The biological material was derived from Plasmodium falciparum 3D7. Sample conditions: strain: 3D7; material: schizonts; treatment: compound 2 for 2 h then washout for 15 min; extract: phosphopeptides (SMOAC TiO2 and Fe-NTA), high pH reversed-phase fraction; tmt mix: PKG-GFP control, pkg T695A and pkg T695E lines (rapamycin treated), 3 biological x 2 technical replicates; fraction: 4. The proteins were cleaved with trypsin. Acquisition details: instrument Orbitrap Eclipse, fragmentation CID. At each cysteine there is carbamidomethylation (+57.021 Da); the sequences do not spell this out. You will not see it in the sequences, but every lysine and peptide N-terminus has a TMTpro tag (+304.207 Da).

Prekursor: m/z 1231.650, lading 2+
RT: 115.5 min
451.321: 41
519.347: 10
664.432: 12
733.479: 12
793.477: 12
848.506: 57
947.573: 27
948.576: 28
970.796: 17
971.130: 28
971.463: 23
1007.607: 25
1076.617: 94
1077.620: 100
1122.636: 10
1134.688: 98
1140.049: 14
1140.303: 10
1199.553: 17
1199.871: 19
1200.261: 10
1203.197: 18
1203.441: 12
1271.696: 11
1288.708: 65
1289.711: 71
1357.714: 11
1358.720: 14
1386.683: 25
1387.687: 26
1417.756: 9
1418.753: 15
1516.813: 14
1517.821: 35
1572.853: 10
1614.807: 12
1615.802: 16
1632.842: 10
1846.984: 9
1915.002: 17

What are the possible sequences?
TITLDVEPS[Phospho]DTIENVK (prob. 99%)

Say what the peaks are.
451.321 -> y1+ | 519.347 -> b2+ | 664.432 -> y3+ | 733.479 -> b4+ | 793.477 -> y4+ | 848.506 -> b5+ | 947.573 -> b6+ | 948.576 -> b6+ isotope | 1007.607 -> y6+ | 1076.617 -> b7+ | 1077.620 -> b7+ isotope | 1122.636 -> y7+ | 1288.708 -> y9-H3PO4+ | 1289.711 -> y9-H3PO4+ isotope | 1357.714 -> b10-H3PO4+ | 1358.720 -> b10-H3PO4+ isotope | 1386.683 -> y9+ | 1387.687 -> y9+ isotope | 1417.756 -> y10-H3PO4+ | 1418.753 -> y10-H3PO4+ isotope | 1516.813 -> y11-H3PO4+ | 1614.807 -> y11+ | 1615.802 -> y11+ isotope

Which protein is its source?
Polyubiquitin (PF3D7_1211800, Q7KQK2), residues 12 to 27 (not unique: other genes encoding it, 1).

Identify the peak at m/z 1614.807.
Assignment for m/z 1614.807: y11+, i.e. the last 11 residues (VEPSDTIENVK), charge 1+.

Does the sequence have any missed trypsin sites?
Zero.

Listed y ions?
y1, y3, y4, y6, y7, y9 and y11.